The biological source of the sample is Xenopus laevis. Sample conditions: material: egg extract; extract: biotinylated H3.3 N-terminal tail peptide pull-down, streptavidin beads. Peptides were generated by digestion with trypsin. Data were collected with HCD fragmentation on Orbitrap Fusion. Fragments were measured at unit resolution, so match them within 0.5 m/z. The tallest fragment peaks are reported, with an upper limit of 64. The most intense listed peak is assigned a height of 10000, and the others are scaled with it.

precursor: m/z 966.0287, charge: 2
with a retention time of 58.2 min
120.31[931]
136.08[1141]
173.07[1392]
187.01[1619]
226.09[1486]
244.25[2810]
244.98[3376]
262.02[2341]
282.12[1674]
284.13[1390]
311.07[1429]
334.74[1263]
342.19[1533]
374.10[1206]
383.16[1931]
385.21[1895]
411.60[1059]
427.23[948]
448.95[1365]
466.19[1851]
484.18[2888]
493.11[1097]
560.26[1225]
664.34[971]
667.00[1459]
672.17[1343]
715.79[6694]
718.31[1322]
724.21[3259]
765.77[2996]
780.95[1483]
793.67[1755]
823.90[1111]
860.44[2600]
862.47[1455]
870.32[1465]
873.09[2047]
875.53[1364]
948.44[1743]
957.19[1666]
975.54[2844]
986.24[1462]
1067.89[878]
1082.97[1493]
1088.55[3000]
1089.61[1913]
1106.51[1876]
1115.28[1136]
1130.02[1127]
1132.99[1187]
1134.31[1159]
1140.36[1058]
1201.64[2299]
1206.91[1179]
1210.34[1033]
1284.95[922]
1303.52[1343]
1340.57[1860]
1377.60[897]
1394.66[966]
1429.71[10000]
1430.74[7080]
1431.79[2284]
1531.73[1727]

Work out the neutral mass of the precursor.
1930.043 Da, i.e. (m/z − 1.00728) × 2.

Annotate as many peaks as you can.
244.25 [y2 +PK] | 560.26 [y5 +STK] | 718.31 [y7 +SA] | 860.44 [y9 +AA] | 975.54 [y10 +D] | 1088.55 [y11 +I] | 1201.64 [y12 +L] | 667.00 [y13 2+ +M] | 1429.71 [y14 +P] | 715.79 [y14 2+] | 873.09 [y17 2+ +LTT] | 187.01 [b2 +VS] | 226.09 [y2-H2O] | 282.12 [b3-H2O] | 383.16 [b4-H2O] | 484.18 [b5-H2O] | 1531.73 [a16] | 957.19 [parent-H2O 2+] | 1089.61 [y11 isotope] | 1430.74 [y14 isotope]

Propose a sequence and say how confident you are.
VSLTTPMLIDAASASTKPK
Conf.: confident

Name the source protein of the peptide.
Sorting nexin-1 (XELAEV_18018086mg, A0A974HTC3), residues 154 to 172; the same sequence is also encoded elsewhere (other genes: 1).